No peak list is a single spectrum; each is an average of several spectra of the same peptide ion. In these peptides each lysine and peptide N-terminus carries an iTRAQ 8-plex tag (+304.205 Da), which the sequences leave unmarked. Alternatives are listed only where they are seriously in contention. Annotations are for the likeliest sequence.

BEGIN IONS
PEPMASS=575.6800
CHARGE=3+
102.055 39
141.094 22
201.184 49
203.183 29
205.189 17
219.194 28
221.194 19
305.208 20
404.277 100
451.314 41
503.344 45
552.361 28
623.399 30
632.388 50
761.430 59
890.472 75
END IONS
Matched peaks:
b1 404.277
b5 890.472
b4 761.430
b3 632.388
b2 503.344
y1 451.314
imm(E) 102.055
y3 623.399
y2 552.361
intact tag 305.208
Possible sequences: {"VVEEEVIATK": "99%"}
Molecular formula: C63[13C]14H133N17[15N]2O24 | Order taken from the database: V6-I7

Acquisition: Species: Arabidopsis thaliana. Fragmentation method: HCD.